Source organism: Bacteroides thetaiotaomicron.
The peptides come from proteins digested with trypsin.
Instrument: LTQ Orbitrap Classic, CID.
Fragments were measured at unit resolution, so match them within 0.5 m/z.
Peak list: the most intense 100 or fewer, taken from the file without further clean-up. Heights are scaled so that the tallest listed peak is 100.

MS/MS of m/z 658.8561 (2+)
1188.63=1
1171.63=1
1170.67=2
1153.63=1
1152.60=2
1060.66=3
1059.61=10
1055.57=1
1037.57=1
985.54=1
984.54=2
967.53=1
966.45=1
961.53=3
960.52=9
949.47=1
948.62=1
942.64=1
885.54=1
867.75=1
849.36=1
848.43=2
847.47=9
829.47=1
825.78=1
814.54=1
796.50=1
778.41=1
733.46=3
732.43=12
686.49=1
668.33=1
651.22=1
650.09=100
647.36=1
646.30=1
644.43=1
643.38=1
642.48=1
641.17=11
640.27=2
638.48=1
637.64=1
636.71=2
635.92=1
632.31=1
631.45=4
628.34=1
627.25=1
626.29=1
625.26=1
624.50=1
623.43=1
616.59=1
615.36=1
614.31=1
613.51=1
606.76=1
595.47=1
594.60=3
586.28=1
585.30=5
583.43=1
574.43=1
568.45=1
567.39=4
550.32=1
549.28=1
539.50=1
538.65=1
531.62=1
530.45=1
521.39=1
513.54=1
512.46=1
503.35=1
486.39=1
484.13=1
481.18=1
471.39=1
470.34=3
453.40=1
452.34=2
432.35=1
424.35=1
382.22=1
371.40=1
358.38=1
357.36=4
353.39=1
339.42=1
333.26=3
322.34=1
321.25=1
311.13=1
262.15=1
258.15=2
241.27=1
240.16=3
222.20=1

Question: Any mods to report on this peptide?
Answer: None.

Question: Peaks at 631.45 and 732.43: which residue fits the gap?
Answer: Between the peaks lies a gap of 100.98, matching threonine (T), for which the residue mass is 101.05.

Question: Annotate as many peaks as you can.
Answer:
* 240.16 = b(2)-H2O
* 333.26 = y(3)
* 357.36 = b(3)
* 358.38 = b(3) isotope
* 452.34 = b(4)-H2O
* 470.34 = b(4)
* 471.39 = b(4) isotope
* 567.39 = b(5)-H2O
* 568.45 = b(5)-H2O isotope
* 585.30 = b(5)
* 586.28 = b(5) isotope
* 594.60 = y(12)++
* 631.45 = y(7)
* 632.31 = y(7) isotope
* 650.09 = p-H2O++
* 732.43 = y(8)
* 733.46 = y(8) isotope
* 847.47 = y(9)
* 848.43 = y(9) isotope
* 960.52 = y(10)
* 961.53 = y(10) isotope
* 1059.61 = y(11)
* 1060.66 = y(11) isotope

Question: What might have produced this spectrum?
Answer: {"EKVLDTGAAVADK": "99%"}

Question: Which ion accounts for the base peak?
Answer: At m/z 650.09: p-H2O++, corresponding to the whole peptide after loss of water.

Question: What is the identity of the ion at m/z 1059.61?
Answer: Assignment for m/z 1059.61: y(11), i.e. the last 11 residues (VLDTGAAVADK), charge 1+.

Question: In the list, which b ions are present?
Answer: b3, b4 and b5.

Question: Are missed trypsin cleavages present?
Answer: Total missed: 1 (after K2).